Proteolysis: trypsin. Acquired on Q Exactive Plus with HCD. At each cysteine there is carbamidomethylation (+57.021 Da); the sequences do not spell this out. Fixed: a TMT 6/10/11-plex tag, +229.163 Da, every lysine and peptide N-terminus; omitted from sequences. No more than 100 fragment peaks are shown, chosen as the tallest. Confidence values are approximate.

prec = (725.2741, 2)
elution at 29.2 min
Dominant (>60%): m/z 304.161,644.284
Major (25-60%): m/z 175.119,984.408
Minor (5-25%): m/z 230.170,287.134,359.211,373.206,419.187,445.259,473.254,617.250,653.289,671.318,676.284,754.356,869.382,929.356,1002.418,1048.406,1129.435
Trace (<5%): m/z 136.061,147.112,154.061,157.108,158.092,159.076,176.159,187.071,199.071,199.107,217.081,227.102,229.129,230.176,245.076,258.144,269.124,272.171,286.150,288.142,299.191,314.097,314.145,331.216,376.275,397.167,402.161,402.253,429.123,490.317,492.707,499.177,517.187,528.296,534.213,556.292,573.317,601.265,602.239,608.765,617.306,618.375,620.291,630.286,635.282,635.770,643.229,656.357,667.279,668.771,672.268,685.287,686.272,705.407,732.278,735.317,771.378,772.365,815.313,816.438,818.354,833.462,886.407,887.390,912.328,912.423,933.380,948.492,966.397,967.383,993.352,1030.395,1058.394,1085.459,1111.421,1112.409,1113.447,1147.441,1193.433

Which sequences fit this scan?
ENM[Oxidation]DT[Phospho]DDER 99%

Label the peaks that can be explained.
| m/z | ion |
|---|---|
| 175.12 | y(1) +R |
| 304.16 | y(2) +E |
| 419.19 | y(3) +D |
| 534.21 | y(4) +D |
| 359.21 | b(1) +E |
| 473.25 | b(2) +N |
| 620.29 | b(3) +M[Oxidation] |
| 735.32 | b(4) +D |
| 157.11 | y(1)-H2O |
| 158.09 | y(1)-NH3 |
| 286.15 | y(2)-H2O |
| 287.13 | y(2)-NH3 |
| 402.16 | y(3)-NH3 |
| 517.19 | y(4)-NH3 |
| 617.25 | y(5)-H3PO4 |
| 732.28 | y(6)-H3PO4 |
| 993.35 | y(8)-H3PO4 |
| 556.29 | b(3)-CH4SO |
| 671.32 | b(4)-CH4SO |
| 818.35 | b(5)-H3PO4 |
| 933.38 | b(6)-H3PO4 |
| 1048.41 | b(7)-H3PO4 |
| 331.22 | a(1) |
| 445.26 | a(2) |
| 676.28 | p-H3PO4^2+ |
| 230.17 | tag ion |

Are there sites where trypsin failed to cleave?
It has none.

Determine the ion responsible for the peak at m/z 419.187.
m/z 419.187 corresponds to y(3), i.e. the last 3 residues (DER), charge 1+.

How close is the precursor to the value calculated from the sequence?
Theory gives m/z 725.2738; the error is then +0.5 ppm.

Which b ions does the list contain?
b1, b2, b3 and b4.